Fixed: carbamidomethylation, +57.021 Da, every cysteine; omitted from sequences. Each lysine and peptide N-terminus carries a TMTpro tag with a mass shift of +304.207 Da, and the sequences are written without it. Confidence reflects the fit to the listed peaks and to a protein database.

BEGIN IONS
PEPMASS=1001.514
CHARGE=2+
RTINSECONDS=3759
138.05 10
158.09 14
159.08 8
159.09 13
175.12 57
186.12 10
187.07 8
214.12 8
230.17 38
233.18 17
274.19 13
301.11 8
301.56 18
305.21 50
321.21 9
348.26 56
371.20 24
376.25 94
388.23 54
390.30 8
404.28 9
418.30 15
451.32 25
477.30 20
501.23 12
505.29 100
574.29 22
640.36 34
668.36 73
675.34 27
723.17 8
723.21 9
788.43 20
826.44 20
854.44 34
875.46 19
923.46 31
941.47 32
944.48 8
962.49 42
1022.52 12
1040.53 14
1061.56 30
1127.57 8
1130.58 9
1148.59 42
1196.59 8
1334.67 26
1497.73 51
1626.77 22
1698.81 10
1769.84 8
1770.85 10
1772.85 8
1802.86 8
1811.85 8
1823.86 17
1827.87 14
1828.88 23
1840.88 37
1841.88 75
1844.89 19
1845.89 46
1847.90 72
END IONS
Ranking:
1) AEYWSVSSLTGENVR (almost certain)
Chemical formula: C82[13C]7H137N21[15N]2O29; Theoretical neutral mass: 2001.0128 Da; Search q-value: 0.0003; Order not fixed by the main ion series: G11-E12
Fragment ions:
m/z 175.12: y1 +R
m/z 274.19: y2 +V
m/z 388.23: y3 +N
m/z 574.29: y5 +GE
m/z 675.34: y6 +T
m/z 788.43: y7 +L
m/z 875.46: y8 +S
m/z 962.49: y9 +S
m/z 1061.56: y10 +V
m/z 1148.59: y11 +S
m/z 1334.67: y12 +W
m/z 1497.73: y13 +Y
m/z 1626.77: y14 +E
m/z 376.25: b1 +A
m/z 505.29: b2 +E
m/z 668.36: b3 +Y
m/z 854.44: b4 +W
m/z 941.47: b5 +S
m/z 1040.53: b6 +V
m/z 1127.57: b7 +S
m/z 158.09: y1-NH3
m/z 371.20: y3-NH3
m/z 944.48: y9-H2O
m/z 1130.58: y11-H2O
m/z 923.46: b5-H2O
m/z 1022.52: b6-H2O
m/z 1196.59: b8-H2O
m/z 348.26: a1
m/z 477.30: a2
m/z 640.36: a3
m/z 826.44: a4
m/z 159.08: int. TG
m/z 186.12: int. NV-CO
m/z 187.07: int. GE
m/z 214.12: int. NV
m/z 301.11: int. GEN
m/z 159.09: imm(W)
m/z 305.21: tag ion

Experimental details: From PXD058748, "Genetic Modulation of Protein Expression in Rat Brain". The sample is from Rattus norvegicus. Conditions of this sample: material: whole brain. Enzymatic digestion was performed using trypsin. Peptides were fragmented with HCD and the spectra were recorded on Orbitrap Fusion.